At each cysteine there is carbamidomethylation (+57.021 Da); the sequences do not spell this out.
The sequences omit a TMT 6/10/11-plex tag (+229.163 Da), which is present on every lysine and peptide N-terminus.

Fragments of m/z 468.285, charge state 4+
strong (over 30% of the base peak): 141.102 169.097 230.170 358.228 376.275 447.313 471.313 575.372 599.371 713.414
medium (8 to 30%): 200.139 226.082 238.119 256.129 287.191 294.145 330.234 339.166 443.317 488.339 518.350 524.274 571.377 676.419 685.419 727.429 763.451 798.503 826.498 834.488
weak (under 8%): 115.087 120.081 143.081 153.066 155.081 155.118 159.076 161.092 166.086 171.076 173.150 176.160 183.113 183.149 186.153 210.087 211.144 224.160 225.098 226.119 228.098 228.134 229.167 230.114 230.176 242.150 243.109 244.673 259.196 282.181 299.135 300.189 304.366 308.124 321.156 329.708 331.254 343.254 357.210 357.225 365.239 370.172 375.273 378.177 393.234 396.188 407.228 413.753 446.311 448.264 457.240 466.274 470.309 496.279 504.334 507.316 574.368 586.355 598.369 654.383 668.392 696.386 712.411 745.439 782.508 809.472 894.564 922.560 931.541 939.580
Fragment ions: b5 (713.41); y1 (376.28); b3 (471.31); b2 (358.23); y2 (447.31); b4 (599.37); int(PA-CO) (141.10); int(PA) (169.10); y4 (575.37); tag ion (230.17); b6 (826.50); y6 (763.45); y3 (518.35); a2 (330.23); int(NI-CO) (200.14); a3 (443.32); int(PAS-H2O) (238.12); a5 (685.42); int(PAS) (256.13); a6 (798.50); y5 (676.42); y7 (834.49); b1 (287.19); a4 (571.38); b7 (939.58); int(NI) (228.13); b5-NH3 (696.39); int(AS) (159.08); int(AA-CO) (115.09); int(AA) (143.08); int(IP) (211.14); y8 (931.54); int(IP-CO) (183.15); b6-NH3 (809.47); b7-NH3 (922.56); int(QN) (243.11); y6-H2O (745.44); y8++ (466.27); y5-H2O++ (329.71); int(IPA) (282.18); a1 (259.20); y2++ (224.16); int(LQ) (242.15); int(TGA) (230.11)
Ranking:
* GALQNIIPASTGAAK (99%)
Modified residues: only the fixed ones
Elemental formula: C77[13C]8H146N20[15N]2O24
Theoretical neutral mass: 1869.1089 Da
Intensity explained: 80%
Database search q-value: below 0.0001
Taxon: Homo sapiens
Measured neutral mass: 1869.111 Da

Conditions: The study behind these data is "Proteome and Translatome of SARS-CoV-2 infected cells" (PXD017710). This one is from Homo sapiens. Sample conditions: run type: fraction series; material: cells; fraction: 7. Protein digestion was performed with trypsin. Setup: Q Exactive HF, HCD.